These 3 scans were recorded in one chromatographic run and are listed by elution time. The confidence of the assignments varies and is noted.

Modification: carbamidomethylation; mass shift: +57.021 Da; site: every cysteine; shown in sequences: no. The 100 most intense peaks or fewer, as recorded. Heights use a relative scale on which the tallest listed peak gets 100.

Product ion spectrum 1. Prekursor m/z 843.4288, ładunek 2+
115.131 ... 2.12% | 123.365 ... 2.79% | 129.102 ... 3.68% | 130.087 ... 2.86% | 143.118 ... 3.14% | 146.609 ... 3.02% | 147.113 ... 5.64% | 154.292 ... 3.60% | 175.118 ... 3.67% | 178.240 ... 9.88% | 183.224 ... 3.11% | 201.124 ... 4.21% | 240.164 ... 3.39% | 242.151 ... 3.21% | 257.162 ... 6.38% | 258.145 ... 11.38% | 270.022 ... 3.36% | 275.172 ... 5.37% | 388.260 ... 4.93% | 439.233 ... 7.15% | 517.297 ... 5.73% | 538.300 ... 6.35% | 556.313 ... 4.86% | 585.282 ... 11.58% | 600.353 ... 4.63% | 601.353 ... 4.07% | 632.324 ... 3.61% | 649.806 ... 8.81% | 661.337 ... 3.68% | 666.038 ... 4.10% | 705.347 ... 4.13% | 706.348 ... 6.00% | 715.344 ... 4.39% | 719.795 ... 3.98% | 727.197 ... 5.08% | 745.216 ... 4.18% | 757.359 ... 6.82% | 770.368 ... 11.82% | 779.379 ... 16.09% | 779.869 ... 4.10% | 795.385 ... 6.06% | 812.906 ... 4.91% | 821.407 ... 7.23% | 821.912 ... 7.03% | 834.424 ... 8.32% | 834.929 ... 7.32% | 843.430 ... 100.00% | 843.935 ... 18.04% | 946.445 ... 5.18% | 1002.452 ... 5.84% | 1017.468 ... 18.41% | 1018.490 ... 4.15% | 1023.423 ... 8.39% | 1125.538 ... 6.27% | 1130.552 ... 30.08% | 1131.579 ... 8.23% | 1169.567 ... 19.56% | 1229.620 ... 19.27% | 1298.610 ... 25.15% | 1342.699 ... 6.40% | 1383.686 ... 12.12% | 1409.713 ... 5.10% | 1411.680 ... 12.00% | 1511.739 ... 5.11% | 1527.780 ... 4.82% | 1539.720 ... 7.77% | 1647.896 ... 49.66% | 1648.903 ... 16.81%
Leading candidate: no reliable match

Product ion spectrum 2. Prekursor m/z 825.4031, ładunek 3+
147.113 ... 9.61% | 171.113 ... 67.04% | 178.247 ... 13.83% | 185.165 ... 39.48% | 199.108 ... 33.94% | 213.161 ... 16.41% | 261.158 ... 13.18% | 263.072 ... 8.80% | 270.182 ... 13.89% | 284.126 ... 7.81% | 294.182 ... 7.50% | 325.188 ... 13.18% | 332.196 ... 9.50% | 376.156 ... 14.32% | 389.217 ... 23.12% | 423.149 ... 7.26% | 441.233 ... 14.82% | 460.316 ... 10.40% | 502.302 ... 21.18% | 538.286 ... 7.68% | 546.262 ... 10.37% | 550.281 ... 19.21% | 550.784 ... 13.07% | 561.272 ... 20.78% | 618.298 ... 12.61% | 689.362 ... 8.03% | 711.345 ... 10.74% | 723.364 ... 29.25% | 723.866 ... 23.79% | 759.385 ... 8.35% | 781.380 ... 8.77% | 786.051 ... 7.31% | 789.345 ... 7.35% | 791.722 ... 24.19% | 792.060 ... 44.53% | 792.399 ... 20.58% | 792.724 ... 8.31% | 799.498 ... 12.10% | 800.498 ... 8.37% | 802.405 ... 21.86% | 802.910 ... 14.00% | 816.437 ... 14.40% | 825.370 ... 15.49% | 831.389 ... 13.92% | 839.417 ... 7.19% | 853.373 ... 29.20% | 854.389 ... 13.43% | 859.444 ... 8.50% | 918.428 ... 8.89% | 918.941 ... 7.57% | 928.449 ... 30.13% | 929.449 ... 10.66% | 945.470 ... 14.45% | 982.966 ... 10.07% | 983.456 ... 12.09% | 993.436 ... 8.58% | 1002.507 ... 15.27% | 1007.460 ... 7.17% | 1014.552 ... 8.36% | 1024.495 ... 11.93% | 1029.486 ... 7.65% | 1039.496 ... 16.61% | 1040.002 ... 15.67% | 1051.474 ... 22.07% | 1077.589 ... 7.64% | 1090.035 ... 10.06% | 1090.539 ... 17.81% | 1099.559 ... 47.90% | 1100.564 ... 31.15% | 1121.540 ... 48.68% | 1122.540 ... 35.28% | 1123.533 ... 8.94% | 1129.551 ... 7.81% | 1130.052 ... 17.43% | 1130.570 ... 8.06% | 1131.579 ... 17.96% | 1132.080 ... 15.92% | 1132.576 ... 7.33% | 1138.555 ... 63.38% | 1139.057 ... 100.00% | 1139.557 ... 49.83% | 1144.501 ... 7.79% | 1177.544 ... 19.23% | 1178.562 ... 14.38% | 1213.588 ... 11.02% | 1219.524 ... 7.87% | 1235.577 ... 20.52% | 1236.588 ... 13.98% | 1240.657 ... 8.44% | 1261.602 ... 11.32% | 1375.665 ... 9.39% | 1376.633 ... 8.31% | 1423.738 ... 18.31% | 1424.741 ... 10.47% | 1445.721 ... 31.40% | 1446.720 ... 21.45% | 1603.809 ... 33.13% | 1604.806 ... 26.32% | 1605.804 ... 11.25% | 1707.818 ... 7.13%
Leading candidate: TPPTLEQFDPLNPGEWQLGAGGK, carrying a sodium ion in place of a proton (+21.982 Da) at an undetermined site (0.90)
Species: Caenorhabditis elegans
Fragment ions: 147.113 -> y1; 171.113 -> a2; 199.108 -> b2; 261.158 -> y3; 284.126 -> internal-PGE; 325.188 -> internal-PLN; 332.196 -> y4; 389.217 -> y5; 441.233 -> internal-PTLE; 502.302 -> y6; 538.286 -> internal-PPTLE; 550.281 -> y11^2; 550.784 -> y11^2 isotope; 711.345 -> internal-PGEWQL; 791.722 -> y22^3; 792.060 -> y22^3 isotope; 792.399 -> y22^3 2nd isotope; 816.437 -> y8; 918.428 -> y17^2; 928.449 -> y9-17; 929.449 -> y9-17 isotope; 945.470 -> y9; 982.966 -> y18^2; 1002.507 -> y10; 1039.496 -> y19^2; 1040.002 -> y19^2 isotope; 1051.474 -> b9; 1090.035 -> y20^2; 1090.539 -> y20^2 isotope; 1099.559 -> y11; 1100.564 -> y11 isotope; 1129.551 -> y21-18^2; 1130.052 -> y21-17^2; 1138.555 -> y21^2; 1139.057 -> y21^2 isotope; 1139.557 -> y21^2 2nd isotope; 1213.588 -> y12; 1261.602 -> b11; 1375.665 -> b12; 1423.738 -> y14; 1424.741 -> y14 isotope; 1707.818 -> y16

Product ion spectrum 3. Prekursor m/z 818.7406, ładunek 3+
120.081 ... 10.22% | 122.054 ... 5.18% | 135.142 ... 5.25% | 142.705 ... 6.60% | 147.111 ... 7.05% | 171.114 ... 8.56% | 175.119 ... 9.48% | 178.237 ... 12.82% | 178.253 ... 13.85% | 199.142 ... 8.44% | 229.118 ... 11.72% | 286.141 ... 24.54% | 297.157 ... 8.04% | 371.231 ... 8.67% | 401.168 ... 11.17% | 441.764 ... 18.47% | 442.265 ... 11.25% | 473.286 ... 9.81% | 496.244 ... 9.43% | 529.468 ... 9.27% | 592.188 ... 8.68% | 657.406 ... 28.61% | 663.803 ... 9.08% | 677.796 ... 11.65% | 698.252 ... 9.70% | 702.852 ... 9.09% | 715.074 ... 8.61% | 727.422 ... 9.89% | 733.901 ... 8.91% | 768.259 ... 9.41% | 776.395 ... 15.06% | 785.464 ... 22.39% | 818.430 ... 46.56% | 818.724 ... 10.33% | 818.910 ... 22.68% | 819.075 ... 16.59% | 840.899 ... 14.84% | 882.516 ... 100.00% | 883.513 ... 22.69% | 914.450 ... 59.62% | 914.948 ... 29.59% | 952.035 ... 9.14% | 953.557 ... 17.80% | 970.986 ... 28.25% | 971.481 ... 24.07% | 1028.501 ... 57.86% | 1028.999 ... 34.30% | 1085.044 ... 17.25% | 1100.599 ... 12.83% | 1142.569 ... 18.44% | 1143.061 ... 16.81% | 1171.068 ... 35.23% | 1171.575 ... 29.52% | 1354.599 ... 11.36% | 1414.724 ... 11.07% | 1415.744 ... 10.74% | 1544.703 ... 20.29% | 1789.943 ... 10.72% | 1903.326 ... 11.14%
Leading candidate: IGDIDIFEVNEAFAPQALAVQR, carrying a potassium ion in place of a proton (+37.956 Da) at an undetermined site (0.90)
Species: Caenorhabditis elegans
Fragment ions: 120.081 -> immonium F; 171.114 -> b2; 175.119 -> y1; 229.118 -> internal-DI; 286.141 -> b3; 297.157 -> internal-APQ; 401.168 -> internal-GDID; 441.764 -> y8^2; 442.265 -> y8^2 isotope; 473.286 -> y4; 496.244 -> b5-18; 657.406 -> y6; 776.395 -> y14^2; 785.464 -> y7; 882.516 -> y8; 883.513 -> y8 isotope; 914.450 -> y16^2; 914.948 -> y16^2 isotope; 953.557 -> y9; 970.986 -> y17^2; 971.481 -> y17^2 isotope; 1028.501 -> y18^2; 1028.999 -> y18^2 isotope; 1085.044 -> y19^2; 1142.569 -> y20^2; 1143.061 -> y20^2 isotope; 1171.068 -> y21^2; 1171.575 -> y21^2 isotope; 1354.599 -> b12

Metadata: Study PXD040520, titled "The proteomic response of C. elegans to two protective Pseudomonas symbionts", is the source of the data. Organism(s): Caenorhabditis elegans. Sample conditions: material: whole body; genotype: wild type; treatment: Escherichia coli OP50 (control); time: 12 h post L4 (young adult); medium: peptone-free medium plates. Protease: trypsin. Instrument = Orbitrap Fusion Lumos; fragmentation = HCD.